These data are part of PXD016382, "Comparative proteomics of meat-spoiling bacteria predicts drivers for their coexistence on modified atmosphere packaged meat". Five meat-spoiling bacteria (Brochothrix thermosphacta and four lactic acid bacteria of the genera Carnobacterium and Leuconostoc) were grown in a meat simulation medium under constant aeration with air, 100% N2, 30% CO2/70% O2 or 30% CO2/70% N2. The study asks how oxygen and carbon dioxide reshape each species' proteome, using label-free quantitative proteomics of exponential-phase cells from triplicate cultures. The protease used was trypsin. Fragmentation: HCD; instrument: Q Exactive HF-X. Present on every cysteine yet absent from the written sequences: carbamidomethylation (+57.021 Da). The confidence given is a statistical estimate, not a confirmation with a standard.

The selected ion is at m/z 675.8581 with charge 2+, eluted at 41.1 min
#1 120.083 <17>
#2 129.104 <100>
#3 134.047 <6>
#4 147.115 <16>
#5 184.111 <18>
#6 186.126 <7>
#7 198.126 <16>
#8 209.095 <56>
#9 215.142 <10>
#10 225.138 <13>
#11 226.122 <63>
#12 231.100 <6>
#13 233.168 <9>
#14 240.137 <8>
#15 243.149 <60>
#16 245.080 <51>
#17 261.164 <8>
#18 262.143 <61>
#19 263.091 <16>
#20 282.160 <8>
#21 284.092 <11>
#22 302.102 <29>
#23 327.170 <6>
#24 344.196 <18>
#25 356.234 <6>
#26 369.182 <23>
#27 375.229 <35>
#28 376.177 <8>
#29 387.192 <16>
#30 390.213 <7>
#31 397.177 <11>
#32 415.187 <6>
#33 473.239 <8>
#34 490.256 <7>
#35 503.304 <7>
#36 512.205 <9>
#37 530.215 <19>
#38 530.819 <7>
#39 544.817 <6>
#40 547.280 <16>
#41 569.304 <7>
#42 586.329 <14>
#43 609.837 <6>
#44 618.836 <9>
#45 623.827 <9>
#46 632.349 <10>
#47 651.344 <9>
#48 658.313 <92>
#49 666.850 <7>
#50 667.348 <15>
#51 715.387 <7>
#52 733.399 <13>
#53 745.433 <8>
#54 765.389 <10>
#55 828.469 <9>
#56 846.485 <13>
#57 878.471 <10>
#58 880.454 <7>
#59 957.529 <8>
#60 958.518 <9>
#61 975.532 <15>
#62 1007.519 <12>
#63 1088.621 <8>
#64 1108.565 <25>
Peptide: NKTELNKFLED (prob. 0.99)
Chemical formula: C59H95N15O21
Error: +14.0 ppm
Intensity explained: 41%
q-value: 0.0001
Matched peaks:
120.08: immonium F
134.05: y1
225.14: b2-H2O
226.12: b2-NH3
243.15: b2
245.08: y2-H2O
263.09: y2
327.17: b3-NH3
344.20: b3
356.23: LNK internal
376.18: y3
473.24: b4
503.30: LNKF internal
544.82: b9^2+
569.30: b5-NH3
586.33: b5
609.84: y10-H2O^2+
618.84: y10^2+
651.34: y5
666.85: prec-H2O^2+
667.35: prec-NH3^2+
765.39: y6
828.47: b7
878.47: y7
957.53: b8-H2O
958.52: b8-NH3
975.53: b8
1007.52: y8
1088.62: b9
1108.57: y9